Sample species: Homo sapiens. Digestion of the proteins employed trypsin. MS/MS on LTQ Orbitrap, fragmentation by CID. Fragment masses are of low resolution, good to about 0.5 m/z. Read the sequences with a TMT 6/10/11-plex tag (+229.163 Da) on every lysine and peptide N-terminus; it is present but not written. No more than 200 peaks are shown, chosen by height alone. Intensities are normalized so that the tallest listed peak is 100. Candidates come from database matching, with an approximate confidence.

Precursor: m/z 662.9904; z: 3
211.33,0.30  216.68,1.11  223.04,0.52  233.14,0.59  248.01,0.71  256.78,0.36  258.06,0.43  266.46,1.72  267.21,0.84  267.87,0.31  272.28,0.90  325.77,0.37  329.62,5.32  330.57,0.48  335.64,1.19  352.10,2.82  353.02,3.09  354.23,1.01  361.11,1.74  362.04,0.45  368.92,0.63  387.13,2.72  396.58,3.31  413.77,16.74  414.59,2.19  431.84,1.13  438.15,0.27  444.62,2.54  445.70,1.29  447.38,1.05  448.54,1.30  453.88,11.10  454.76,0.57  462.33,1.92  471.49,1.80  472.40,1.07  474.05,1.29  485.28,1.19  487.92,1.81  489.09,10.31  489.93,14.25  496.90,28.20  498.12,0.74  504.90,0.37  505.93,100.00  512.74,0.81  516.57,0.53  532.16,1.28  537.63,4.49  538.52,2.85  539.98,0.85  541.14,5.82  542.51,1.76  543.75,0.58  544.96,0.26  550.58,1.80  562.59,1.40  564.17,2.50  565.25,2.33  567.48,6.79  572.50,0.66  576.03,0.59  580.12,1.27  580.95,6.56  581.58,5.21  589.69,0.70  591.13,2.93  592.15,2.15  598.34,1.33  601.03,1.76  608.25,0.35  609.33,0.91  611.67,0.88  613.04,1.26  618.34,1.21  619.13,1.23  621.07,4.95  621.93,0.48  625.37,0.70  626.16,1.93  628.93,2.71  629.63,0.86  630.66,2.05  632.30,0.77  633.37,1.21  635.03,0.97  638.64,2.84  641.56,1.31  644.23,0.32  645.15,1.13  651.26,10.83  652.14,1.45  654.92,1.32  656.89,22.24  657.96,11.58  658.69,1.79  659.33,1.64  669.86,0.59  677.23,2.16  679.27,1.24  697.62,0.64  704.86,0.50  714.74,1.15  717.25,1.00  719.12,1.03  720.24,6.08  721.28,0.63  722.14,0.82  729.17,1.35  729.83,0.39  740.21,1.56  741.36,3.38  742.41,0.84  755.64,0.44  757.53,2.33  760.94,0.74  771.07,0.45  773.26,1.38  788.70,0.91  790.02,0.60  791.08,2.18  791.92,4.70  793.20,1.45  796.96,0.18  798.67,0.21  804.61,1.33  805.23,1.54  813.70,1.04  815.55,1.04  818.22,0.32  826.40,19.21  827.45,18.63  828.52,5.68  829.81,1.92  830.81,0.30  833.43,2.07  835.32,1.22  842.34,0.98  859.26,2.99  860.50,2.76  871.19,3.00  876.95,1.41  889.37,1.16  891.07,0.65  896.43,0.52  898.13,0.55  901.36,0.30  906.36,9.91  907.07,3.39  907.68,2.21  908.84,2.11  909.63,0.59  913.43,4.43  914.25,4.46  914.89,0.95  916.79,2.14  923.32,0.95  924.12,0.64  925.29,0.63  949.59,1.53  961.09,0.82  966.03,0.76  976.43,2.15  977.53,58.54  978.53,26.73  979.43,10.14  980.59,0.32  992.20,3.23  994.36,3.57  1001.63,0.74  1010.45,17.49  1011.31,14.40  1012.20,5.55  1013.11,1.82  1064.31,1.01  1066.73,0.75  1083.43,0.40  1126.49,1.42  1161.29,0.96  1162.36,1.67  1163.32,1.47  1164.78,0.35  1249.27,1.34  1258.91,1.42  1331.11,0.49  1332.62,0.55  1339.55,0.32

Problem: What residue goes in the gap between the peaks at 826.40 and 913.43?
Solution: With a residue mass of 87.03, serine (S) matches the gap of 87.03.

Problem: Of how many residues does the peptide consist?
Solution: Residues: 17.

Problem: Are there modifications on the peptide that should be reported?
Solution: No reportable modification.

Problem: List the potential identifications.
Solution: METEADAPSPAPSLGER (confident, 99%)

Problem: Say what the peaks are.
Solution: y6^2+ (329.62), y8 (826.40), y8^2+ (413.77), y9 (913.43), y10 (1010.45), y10^2+ (505.93), y11^2+ (541.14), b3 (591.13), b4 (720.24), b6 (906.36), b6^2+ (453.88), b7 (977.53), b7^2+ (489.09), b8^2+ (537.63), b13^2+ (757.53), b16^2+ (907.07), y10-H2O^2+ (496.90), b15-H2O^2+ (833.43), b4 M+1 (721.28), b7 M+1 (978.53)

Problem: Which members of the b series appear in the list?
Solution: b3, b4, b6, b7, b8, b13 and b16.

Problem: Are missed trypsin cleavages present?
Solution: No, none.

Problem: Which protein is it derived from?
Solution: Chromodomain-helicase-DNA-binding protein 3 (CHD3, Q12873), residues 1593 to 1609.

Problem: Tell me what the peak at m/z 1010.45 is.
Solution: mz=1010.45; ion=y10; description=the last 10 residues (PSPAPSLGER), charge 1+